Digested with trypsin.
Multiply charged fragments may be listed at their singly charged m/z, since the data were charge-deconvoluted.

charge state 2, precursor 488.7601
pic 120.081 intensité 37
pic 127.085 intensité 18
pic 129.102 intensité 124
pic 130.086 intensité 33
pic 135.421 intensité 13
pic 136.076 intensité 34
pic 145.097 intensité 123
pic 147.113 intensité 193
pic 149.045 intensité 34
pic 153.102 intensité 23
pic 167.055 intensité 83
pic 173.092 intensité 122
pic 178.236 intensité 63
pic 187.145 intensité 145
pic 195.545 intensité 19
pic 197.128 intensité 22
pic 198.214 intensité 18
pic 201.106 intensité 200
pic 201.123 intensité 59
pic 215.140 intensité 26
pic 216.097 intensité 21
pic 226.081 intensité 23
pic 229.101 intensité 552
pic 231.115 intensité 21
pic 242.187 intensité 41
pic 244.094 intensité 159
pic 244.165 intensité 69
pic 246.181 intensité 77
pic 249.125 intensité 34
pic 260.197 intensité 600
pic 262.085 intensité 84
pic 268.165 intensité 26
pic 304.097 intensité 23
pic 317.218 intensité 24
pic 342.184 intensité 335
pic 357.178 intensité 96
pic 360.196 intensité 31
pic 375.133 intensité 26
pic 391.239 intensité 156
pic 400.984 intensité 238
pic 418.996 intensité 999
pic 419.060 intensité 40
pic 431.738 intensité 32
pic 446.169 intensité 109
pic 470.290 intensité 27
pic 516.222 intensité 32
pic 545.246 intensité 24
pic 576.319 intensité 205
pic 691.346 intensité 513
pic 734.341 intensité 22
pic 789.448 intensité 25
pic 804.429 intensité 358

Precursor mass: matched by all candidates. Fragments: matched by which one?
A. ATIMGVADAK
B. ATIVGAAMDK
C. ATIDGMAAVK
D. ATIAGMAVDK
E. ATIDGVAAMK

(C)
Matching the b and y ions to the spectrum gives 4 for A, 4 for B, 7 for C, 4 for D and 5 for E.

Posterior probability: 99%
Assignments: y1+ +K 147.113, y2+ +V 246.181, y3+ +A 317.218, y6+ +GMA 576.319, y7+ +D 691.346, y8+ +I 804.429, b2+ +AT 173.092, y1-H2O+ 129.102, y1-NH3+ 130.086, b3-H2O+ 268.165, a2+ 145.097, internal DGM 304.097, internal DGMA 375.133